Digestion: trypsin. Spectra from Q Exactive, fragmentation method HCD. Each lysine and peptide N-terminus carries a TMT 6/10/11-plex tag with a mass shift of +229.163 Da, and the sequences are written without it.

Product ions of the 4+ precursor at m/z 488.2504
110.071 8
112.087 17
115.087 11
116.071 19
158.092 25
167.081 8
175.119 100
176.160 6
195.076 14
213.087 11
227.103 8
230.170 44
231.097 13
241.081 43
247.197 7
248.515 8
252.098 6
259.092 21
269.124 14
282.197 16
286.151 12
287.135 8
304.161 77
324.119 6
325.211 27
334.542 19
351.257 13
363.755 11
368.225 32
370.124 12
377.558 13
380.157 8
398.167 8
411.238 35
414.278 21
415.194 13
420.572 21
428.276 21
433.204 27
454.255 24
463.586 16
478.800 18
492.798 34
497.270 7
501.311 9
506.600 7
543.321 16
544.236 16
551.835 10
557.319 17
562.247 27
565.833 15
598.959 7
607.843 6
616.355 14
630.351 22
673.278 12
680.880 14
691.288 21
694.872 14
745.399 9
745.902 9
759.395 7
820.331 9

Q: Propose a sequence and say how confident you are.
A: KREEEEEEEER
Reliability: very high, 99%
Runners-up: none

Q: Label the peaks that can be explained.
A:
m/z 175.119: y1+ +R
m/z 304.161: y2+ +E
m/z 433.204: y3+ +E
m/z 562.247: y4+ +E
m/z 691.288: y5+ +E
m/z 820.331: y6+ +E
m/z 248.515: b2+++ +KR
m/z 501.311: b4++ +EE
m/z 334.542: b4+++
m/z 565.833: b5++ +E
m/z 377.558: b5+++
m/z 630.351: b6++ +E
m/z 420.572: b6+++
m/z 694.872: b7++ +E
m/z 463.586: b7+++
m/z 759.395: b8++ +E
m/z 506.600: b8+++
m/z 158.092: y1-NH3+
m/z 286.151: y2-H2O+
m/z 287.135: y2-NH3+
m/z 415.194: y3-H2O+
m/z 544.236: y4-H2O+
m/z 673.278: y5-H2O+
m/z 363.755: b2-NH3++
m/z 428.276: b3-NH3++
m/z 492.798: b4-NH3++
m/z 557.319: b5-NH3++
m/z 231.097: int. EE-CO
m/z 241.081: int. EE-H2O
m/z 259.092: int. EE
m/z 112.087: R-NH3 immonium
m/z 230.170: whole tag

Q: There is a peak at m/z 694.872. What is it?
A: The signal at m/z 694.872 is annotated b7++: the first 7 residues (KREEEEE), charge 2+.

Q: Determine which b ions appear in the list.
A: b2, b4, b5, b6, b7 and b8.